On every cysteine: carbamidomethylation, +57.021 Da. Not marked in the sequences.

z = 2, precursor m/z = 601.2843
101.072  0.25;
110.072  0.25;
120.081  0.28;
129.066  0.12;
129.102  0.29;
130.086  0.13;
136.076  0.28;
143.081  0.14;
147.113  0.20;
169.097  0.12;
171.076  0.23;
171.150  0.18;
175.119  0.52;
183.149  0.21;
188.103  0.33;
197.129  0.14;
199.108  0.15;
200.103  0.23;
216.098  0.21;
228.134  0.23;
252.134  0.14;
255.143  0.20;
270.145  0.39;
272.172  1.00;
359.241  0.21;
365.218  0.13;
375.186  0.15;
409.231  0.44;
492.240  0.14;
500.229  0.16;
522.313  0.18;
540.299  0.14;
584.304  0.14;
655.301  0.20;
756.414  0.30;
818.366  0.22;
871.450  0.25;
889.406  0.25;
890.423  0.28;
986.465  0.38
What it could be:
1) NTDDSFIHPR, confident, 99%
Mods: none
Chemical formula: C51H76N16O18
Calculated mass: 1200.5523 Da
Precursor mass error: +1.4 ppm
Intensity explained: 44%
Bond coverage: 7 of 9
Source protein: EF-hand domain-containing protein (CHLRE_16g652400v5, A0A2K3CSY2)
Residues: 585-594
Organism: Chlamydomonas reinhardtii
Observed mass: 1200.554 Da
Fragment assignments: 110.072 (imm H), 120.081 (imm F), 175.119 (y1), 188.103 (a2), 216.098 (b2), 255.143 (y2-17), 272.172 (y2), 409.231 (y3), 522.313 (y4), 756.414 (y6), 871.450 (y7), 986.465 (y8)

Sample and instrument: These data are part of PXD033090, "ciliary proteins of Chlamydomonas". Sample organism: Chlamydomonas reinhardtii. The study asks how different transition zone proteins control the protein composition of cilia in Chlamydomonas reinhardtii. Cilia were isolated from wild type and three transition zone mutants (tctn1, cep290, nphp4) and profiled by label-free proteomics. Sample details: strain: 21gr (CC-1690, mt+); genotype: wild type; material: cilia. Protease for the digest: trypsin. Peptides were fragmented with HCD and the spectra were recorded on Q Exactive HF.